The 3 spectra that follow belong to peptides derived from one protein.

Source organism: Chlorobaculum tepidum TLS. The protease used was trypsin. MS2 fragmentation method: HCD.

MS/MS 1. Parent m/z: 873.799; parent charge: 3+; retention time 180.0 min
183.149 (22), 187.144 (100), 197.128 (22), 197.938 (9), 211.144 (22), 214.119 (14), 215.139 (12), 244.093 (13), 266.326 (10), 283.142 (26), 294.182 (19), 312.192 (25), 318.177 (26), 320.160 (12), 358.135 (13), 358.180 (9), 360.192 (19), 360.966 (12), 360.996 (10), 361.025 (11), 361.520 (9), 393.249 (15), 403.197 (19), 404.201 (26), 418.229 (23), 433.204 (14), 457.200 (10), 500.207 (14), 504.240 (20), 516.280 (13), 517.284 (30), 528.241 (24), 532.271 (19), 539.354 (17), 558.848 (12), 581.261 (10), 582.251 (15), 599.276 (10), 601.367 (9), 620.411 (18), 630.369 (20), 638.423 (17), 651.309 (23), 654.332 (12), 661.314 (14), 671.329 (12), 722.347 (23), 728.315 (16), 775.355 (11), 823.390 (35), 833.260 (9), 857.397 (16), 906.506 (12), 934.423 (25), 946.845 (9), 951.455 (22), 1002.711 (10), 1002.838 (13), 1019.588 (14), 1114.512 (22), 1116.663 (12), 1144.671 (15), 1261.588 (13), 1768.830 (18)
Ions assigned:
- 318.18: y3 +GNK
- 433.20: y4 +D
- 504.24: y5 +A
- 651.31: y6 +F
- 722.35: y7 +A
- 823.39: y8 +T
- 951.46: y9 +Q
- 1114.51: y10 +Y
- 1261.59: y11 +F
- 215.14: b2 +TI
- 312.19: b3 +P
- 403.20: y8-H2O++
- 934.42: y9-NH3
- 197.13: b2-H2O
- 294.18: b3-H2O
- 187.14: a2
- 244.09: int(ADG)
- 320.16: int(TAF)
- 358.14: int(ADGN)
- 360.19: int(PVY)
- 539.35: int(PLTVK)
- 638.42: int(PLTVKV)
- 654.33: int(PVYFF)
Match: TIPLTVKVPVYFFYQTAFADGNK
Certainty: 99%
Not ruled out: none

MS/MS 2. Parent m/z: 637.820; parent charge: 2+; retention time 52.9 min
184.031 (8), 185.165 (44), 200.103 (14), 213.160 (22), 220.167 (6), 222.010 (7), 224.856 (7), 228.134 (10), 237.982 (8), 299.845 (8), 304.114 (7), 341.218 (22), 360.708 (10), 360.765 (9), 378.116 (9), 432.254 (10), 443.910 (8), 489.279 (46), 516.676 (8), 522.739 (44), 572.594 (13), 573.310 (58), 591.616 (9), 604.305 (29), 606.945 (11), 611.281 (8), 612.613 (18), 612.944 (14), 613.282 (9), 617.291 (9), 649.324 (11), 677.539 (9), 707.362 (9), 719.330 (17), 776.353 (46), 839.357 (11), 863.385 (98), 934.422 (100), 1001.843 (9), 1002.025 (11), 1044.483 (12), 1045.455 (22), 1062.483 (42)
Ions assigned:
- 432.25: y4
- 489.28: y5 +G
- 604.31: y6 +D
- 719.33: y7 +D
- 776.35: y8 +G
- 863.39: y9 +S
- 934.42: y10 +A
- 1062.48: y11 +Q
- 213.16: b2 +LV
- 341.22: b3 +Q
- 1045.46: y11-NH3
- 522.74: y11-H2O++
- 185.17: a2
- 200.10: int(QA)
- 228.13: int(VQ)
Match: LVQASGDDGSLGR
Certainty: 99%
Not ruled out: none

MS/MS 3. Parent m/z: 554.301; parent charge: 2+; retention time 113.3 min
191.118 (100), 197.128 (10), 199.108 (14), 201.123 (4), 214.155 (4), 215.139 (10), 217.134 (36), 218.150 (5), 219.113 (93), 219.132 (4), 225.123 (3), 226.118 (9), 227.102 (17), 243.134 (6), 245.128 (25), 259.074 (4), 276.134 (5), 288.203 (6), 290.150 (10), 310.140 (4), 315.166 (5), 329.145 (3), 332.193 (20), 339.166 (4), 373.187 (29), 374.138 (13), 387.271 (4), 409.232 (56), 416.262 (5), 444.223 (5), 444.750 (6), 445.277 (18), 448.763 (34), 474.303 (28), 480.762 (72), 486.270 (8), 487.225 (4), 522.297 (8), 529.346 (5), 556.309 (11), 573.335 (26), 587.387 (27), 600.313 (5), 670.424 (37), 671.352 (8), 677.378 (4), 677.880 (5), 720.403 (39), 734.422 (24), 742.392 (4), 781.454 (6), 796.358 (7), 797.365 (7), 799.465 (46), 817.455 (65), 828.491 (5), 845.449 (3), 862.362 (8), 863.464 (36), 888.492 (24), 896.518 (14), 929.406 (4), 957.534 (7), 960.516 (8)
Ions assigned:
- 288.20: y2 +LR
- 387.27: y3 +V
- 474.30: y4 +S
- 587.39: y5 +I
- 734.42: y6 +M[Oxidation]
- 863.46: y7 +E
- 960.52: y8 +P
- 480.76: y8++
- 245.13: b2 +FP
- 670.42: y6-CH4SO
- 799.47: y7-CH4SO
- 845.45: y7-H2O
- 896.52: y8-CH4SO
- 448.76: y8-CH4SO++
- 217.13: a2
- 522.30: prec-CH4SO++
- 374.14: int(PEM[Oxidation])
- 487.23: int(PEM[Oxidation]I)
Match: FPEM[Oxidation]ISVLR
Certainty: 90%
Not ruled out: none
Another precursor seems to contribute: AFAPFQINAK/2 at m/z 553.80, with y2 218.15, b2 219.11, b3 290.15, y3 332.19, y4 445.28, y5 573.34, y6 720.40, y7 817.46, y8 888.49

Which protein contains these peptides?
L,D-TPase catalytic domain-containing protein (CT1862, Q8KBC7).

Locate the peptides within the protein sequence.
FPEMISVLR (183-191), LVQASGDDGSLGR (436-448), TIPLTVKVPVYFFYQTAFADGNK (517-539).

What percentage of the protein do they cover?
The peptides cover 45 of the 571 residues, i.e. 8%.